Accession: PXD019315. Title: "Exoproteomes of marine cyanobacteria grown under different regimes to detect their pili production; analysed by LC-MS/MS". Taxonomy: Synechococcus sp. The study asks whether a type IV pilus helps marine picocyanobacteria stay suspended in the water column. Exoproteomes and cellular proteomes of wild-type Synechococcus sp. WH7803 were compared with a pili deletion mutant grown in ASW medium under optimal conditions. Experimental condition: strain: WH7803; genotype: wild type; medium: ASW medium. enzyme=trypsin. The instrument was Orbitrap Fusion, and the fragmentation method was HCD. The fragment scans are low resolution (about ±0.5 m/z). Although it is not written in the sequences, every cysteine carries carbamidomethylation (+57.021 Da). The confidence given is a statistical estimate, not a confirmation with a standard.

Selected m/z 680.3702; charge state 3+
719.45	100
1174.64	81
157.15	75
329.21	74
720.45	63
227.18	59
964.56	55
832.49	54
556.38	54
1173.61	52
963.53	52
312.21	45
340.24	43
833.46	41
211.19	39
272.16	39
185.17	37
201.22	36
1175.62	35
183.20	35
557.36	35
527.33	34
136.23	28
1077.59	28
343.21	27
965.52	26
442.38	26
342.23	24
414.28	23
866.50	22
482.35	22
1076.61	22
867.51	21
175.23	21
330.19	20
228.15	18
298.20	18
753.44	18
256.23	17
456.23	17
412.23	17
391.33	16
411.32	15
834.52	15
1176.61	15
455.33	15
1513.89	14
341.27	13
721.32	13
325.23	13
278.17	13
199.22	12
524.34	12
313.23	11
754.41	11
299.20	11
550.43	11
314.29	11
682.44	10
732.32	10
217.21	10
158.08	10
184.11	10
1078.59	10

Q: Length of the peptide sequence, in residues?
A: Residue count: 19.

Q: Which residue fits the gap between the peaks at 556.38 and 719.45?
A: The match is tyrosine (Y): gap 163.07, residue mass 163.06.

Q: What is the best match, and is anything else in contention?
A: AIAEAAPELPLMLYNIPGR (99%)

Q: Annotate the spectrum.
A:
m/z 175.23: y1
m/z 329.21: y3
m/z 442.38: y4
m/z 556.38: y5
m/z 719.45: y6
m/z 832.49: y7
m/z 963.53: y8
m/z 1173.61: y10
m/z 185.17: b2
m/z 256.23: b3
m/z 456.23: b5
m/z 527.33: b6
m/z 753.44: b8
m/z 866.50: b9
m/z 312.21: y3-NH3
m/z 157.15: a2 or y1-H2O
m/z 482.35: b10²⁺ or y8²⁺
m/z 1076.61: y9 or b11
m/z 136.23: immonium Y
m/z 754.41: b8+i

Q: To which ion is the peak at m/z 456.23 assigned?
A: The peak at m/z 456.23 comes from b5, that is, the first 5 residues (AIAEA), charge 1+.